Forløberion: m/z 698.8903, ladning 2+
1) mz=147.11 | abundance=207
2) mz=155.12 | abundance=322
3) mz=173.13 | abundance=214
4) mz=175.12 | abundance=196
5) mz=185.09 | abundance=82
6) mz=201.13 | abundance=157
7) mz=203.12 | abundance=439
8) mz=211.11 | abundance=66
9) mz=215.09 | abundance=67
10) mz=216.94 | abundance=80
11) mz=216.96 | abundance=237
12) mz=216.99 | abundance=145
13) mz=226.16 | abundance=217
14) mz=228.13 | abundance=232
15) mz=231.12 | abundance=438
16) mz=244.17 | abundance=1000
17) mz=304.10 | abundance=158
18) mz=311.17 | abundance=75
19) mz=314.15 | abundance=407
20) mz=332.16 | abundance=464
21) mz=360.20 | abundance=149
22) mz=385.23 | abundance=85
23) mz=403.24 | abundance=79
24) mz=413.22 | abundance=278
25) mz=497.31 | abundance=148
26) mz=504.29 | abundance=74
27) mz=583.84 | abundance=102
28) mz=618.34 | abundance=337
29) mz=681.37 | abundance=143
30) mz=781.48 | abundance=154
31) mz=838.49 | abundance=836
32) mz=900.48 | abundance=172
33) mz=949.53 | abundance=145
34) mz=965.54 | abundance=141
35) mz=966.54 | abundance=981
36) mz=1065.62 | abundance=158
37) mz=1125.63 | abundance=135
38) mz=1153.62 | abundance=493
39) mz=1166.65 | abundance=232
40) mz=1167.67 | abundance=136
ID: VMTVQGGARPGVPK (confident, 99%)
Chemical formula: C60H105N19O17S
Protein match: von Willebrand factor A domain-containing protein 2 (VWA2, A0AAA9SUQ2)
Location: 621-634
Neutral mass: 1395.766 Da
Interpreted peaks: y1 147.11, internal TV-CO 173.13, internal TV 201.13, a2 203.12, y2-H2O 226.16, internal VQ 228.13, b2 231.12, y2 244.17, b3-H2O 314.15, b3 332.16, b4-H2O 413.22, y5 497.31, y12^2+ 583.84, y8 781.48, y9 838.49, b9 900.48, y10-NH3 949.53, y10 966.54, y11 1065.62, a12 1125.63, b12 1153.62, y12 1166.65

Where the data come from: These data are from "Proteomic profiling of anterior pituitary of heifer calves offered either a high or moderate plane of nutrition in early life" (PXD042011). The sample material stems from Bos taurus. Sample conditions: material: anterior pituitary; time: 21 weeks of age. Digested with trypsin. Fragmentation by HCD; spectra measured on Q Exactive HF.